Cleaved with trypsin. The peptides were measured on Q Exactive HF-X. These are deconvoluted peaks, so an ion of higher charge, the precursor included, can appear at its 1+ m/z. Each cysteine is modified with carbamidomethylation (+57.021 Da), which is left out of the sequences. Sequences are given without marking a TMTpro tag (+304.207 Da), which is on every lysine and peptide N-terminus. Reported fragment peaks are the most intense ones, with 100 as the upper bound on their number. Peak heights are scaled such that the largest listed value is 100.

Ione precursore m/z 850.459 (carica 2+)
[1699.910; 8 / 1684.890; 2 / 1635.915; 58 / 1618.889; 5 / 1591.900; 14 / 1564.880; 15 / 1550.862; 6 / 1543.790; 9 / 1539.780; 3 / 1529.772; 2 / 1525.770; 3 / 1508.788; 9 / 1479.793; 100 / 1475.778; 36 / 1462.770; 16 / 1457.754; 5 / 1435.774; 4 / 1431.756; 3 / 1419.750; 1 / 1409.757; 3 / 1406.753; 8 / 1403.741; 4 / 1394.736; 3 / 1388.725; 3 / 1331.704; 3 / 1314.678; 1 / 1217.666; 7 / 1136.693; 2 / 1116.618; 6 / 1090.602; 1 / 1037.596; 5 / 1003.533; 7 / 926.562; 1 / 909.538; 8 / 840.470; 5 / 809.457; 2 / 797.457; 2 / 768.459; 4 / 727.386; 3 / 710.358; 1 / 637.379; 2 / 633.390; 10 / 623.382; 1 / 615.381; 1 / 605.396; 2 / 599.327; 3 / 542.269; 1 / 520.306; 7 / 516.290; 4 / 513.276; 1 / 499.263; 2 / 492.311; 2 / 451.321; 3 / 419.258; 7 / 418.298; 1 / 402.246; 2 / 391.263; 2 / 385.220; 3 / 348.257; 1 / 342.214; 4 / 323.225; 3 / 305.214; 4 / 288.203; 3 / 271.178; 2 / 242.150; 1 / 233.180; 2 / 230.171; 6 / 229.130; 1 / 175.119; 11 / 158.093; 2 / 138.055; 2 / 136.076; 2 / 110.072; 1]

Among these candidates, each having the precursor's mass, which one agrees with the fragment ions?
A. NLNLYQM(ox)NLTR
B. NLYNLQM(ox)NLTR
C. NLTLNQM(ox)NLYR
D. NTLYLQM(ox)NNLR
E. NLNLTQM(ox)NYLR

Option D.

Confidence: near certain, 99%
Explained peaks: y_1 +R 175.119; y_2 +L 288.203; y_3 +N 402.246; y_4 +N 516.290; b_1 +N 419.258; b_2 +T 520.306; b_3 +L 633.390; b_5 +YL 909.538; b_6 +Q 1037.596; y_1-NH3 158.093; y_2-NH3 271.178; y_3-NH3 385.220; y_4-NH3 499.263; y_5-CH4SO 599.327; y_6-CH4SO 727.386; y_7-CH4SO 840.470; y_8-CH4SO 1003.533; y_9-CH4SO 1116.618; y_10-CH4SO 1217.666; b_3-H2O 615.381; b_10-NH3 1508.788; a_1 391.263; a_2 492.311; a_3 605.396; prec 1699.910; immonium Y 136.076; tag ion 305.214